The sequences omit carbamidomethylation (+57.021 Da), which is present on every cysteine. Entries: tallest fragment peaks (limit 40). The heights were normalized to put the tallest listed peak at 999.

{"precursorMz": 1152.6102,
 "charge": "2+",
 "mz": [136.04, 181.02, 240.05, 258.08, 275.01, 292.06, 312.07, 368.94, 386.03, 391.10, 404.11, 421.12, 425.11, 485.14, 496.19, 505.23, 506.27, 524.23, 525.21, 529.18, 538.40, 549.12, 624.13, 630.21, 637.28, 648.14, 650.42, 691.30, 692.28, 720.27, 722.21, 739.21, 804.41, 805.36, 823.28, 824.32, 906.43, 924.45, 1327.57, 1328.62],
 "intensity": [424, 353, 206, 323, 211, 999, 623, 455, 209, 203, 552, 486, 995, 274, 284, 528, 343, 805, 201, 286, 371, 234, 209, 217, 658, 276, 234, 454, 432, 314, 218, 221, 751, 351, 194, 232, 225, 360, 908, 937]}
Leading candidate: YQEQVDTIPVDIVLWTVGTK
Probability correct: 0.90
Next best: -
Modifications: none | Precursor error: +0.4 ppm | Matched intensity: 42% | Cleavages seen: 8 of 19 | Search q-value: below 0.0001 | From protein: demethylphylloquinone reductase (Tery_3661, Q10YF1) | Residues: 233-252 | Precursor neutral mass: 2303.206 Da | Order taken from the database: Y1-Q2, D6-I8, P9-V13, T16-K20
What each peak is: 275.01 -> b2-NH3, 292.06 -> b2, 404.11 -> y4 or b3-NH3, 421.12 -> b3, 505.23 -> y5, 549.12 -> b4, 630.21 -> b5-H2O, 648.14 -> b5, 691.30 -> y6, 804.41 -> y7, 805.36 -> y7 13C, 1327.57 -> y12, 1328.62 -> y12 13C

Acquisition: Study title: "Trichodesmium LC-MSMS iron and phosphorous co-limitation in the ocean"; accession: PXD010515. The sample derives from Trichodesmium erythraeum IMS101. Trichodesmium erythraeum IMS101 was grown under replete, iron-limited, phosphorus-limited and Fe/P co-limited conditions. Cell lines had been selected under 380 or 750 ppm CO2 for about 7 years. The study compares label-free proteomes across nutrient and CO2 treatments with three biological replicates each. Sample conditions: strain: IMS101. Enzyme: trypsin. Spectra were acquired on Orbitrap Fusion. Expect fragment mass errors of up to 0.5 m/z.